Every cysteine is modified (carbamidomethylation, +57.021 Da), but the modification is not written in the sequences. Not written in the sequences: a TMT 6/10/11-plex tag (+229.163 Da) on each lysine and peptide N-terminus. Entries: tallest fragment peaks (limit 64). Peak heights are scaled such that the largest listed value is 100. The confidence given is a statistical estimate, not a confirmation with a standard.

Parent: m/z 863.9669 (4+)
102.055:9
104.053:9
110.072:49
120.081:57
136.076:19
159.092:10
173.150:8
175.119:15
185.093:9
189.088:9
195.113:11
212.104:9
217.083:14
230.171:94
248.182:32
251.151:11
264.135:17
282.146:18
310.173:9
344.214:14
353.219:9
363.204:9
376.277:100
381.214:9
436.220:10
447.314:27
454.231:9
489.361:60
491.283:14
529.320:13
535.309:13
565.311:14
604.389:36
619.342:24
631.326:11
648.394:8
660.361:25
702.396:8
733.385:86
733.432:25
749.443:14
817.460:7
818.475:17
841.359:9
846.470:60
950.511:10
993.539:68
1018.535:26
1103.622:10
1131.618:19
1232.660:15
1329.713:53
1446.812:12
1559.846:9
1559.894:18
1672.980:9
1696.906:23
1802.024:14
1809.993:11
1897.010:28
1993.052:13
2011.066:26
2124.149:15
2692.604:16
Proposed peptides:
- NFQNIFPPSATLHLSNIPPSVSEEDLK, 0.99
Molecular formula: C151[13C]8H248N36[15N]2O47
Theoretical neutral mass: 3451.8393 Da
Precursor error: -0.2 ppm
Bonds covered: 17 of 26
Protein match: Polypyrimidine tract-binding protein 1 (PTBP1, P26599)
Species: Homo sapiens
Measured neutral mass: 3451.838 Da
Order not shown by the fragments: P7-L12, P19-E23
Interpreted peaks: {"102.055": "imm(E)", "110.072": "imm(H)", "120.081": "imm(F)", "185.093": "internal PS", "189.088": "internal SE-CO", "195.113": "internal PP", "217.083": "internal SE", "230.171": "tag ion", "251.151": "internal LH", "264.135": "internal PPS-H2O", "282.146": "internal PPS", "344.214": "b1", "376.277": "y1", "381.214": "internal PPSV", "454.231": "internal PPSAT", "489.361": "y2", "491.283": "b2", "604.389": "y3", "619.342": "b3", "733.385": "b4", "733.432": "y4", "818.475": "a5", "846.470": "b5", "993.539": "b6", "1232.660": "y9", "1329.713": "y10", "1559.846": "b12", "1696.906": "b13", "1809.993": "b14", "1897.010": "b15", "1993.052": "b16-H2O", "2011.066": "b16", "2124.149": "b17"}

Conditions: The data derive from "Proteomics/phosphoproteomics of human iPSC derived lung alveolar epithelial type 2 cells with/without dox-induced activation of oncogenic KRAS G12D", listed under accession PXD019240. Sampled organism(s): Homo sapiens. The sample: strain: iPSC line with NKX2-1 GFP and SFTPC tdTomato reporters; material: iPSC-derived alveolar epithelial type 2 cells; genotype: doxycycline-inducible KRAS G12D in AAVS1; extract: whole proteome; tmt mix: doxycycline vs vehicle. Cleavage enzyme: trypsin. For these measurements the instrument was Q Exactive HF-X. Peaks come from MaxQuant's processed lists, in which most multiply charged fragments are given as 1+.